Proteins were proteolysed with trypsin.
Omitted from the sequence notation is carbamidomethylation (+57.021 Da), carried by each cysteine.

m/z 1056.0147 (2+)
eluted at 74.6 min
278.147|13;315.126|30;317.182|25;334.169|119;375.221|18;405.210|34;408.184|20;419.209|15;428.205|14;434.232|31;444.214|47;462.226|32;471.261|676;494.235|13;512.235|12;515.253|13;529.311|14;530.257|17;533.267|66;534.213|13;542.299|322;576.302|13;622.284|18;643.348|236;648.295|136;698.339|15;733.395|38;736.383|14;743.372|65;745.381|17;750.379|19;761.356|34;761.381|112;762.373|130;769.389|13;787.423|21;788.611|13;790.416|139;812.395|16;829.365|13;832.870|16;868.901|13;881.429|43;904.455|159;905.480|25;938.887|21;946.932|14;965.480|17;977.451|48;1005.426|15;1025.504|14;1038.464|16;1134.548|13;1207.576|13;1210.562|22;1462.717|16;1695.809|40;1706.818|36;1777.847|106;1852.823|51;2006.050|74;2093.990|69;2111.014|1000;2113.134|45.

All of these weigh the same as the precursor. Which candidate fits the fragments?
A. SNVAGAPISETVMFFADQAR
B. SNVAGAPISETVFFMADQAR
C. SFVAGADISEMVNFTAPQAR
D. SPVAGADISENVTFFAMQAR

It is C, SFVAGADISEMVNFTAPQAR. Tally of matched b and y ions: 0 for A, 0 for B, 14 for C and 1 for D.

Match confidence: 0.99
Fragment ions:
315.13 → int AGAD
334.17 → b3
405.21 → b4
444.21 → b5-H2O
462.23 → b5
471.26 → y4
515.25 → b6-H2O
533.27 → b6
542.30 → y5
643.35 → y6
648.30 → b7
743.37 → b8-H2O
761.38 → b8
790.42 → y7
904.46 → y8
977.45 → b10
1134.55 → y10
1207.58 → b12
1706.82 → y16
1777.85 → y17
2111.01 → parent